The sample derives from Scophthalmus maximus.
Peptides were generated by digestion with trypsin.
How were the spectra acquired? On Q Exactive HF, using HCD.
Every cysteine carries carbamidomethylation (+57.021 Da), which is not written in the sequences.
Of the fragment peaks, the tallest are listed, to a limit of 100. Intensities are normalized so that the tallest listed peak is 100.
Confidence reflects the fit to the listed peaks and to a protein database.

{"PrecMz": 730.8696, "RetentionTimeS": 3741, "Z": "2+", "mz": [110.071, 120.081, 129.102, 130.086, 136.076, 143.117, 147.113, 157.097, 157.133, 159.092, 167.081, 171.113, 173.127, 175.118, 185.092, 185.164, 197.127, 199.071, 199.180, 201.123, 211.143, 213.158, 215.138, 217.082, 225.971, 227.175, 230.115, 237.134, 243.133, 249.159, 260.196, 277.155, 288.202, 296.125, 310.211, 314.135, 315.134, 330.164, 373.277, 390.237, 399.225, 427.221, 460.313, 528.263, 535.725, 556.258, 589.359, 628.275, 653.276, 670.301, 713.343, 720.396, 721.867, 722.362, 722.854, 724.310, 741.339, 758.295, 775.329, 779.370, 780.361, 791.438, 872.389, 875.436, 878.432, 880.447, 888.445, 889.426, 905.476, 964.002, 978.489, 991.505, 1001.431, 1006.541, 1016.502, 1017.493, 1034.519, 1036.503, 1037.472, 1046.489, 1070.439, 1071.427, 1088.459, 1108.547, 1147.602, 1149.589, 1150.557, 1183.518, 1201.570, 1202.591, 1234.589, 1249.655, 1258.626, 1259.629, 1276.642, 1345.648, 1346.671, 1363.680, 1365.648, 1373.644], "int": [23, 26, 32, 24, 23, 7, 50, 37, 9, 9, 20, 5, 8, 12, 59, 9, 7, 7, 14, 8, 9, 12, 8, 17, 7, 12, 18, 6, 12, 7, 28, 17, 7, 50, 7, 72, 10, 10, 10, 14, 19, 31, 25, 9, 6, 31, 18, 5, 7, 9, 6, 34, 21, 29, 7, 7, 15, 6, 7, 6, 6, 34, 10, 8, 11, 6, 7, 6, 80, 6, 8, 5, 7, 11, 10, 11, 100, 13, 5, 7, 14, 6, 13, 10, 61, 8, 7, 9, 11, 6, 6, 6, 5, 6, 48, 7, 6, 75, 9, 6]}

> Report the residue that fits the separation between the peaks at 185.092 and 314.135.
The interval measures 129.043 and matches glutamate (E), residue mass 129.043.

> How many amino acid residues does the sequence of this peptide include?
Length: 13 residues.

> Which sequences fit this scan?
PSELENAMESLIK 0.99

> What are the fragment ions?
147.113 y(1) +K, 260.196 y(2) +I, 373.277 y(3) +L, 460.313 y(4) +S, 589.359 y(5) +E, 720.396 y(6) +M, 791.438 y(7) +A, 905.476 y(8) +N, 1034.519 y(9) +E, 1147.602 y(10) +L, 1276.642 y(11) +E, 1363.680 y(12) +S, 185.092 b(2) +PS, 314.135 b(3) +E, 427.221 b(4) +L, 556.258 b(5) +E, 670.301 b(6) +N, 741.339 b(7) +A, 872.389 b(8) +M, 1001.431 b(9) +E, 1088.459 b(10) +S, 129.102 y(1)-18, 130.086 y(1)-17, 888.445 y(8)-17, 1016.502 y(9)-18, 1017.493 y(9)-17, 1258.626 y(11)-18, 1259.629 y(11)-17, 1345.648 y(12)-18, 1346.671 y(12)-17, 167.081 b(2)-18, 296.125 b(3)-18, 653.276 b(6)-17, 724.310 b(7)-17, 1070.439 b(10)-18, 1071.427 b(10)-17, 1183.518 b(11)-18, 157.097 a(2), 399.225 a(4), 528.263 a(5), 713.343 a(7), 721.867 p-18(2+), 722.362 p-17(2+), 173.127 internal-SL-28, 199.071 internal-SE-18, 199.180 internal-LI-28, 201.123 internal-SL, 215.138 internal-EL-28, 217.082 internal-SE, 227.175 internal-LI, 243.133 internal-EL, 330.164 internal-SEL

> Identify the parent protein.
EF-hand domain-containing protein (F2P81_023382, A0A6A4RZ17), residues 2 to 14; it is shared, with other genes numbering 2.

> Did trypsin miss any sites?
Missed sites: 0.

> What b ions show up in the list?
b2, b3, b4, b5, b6, b7, b8, b9 and b10.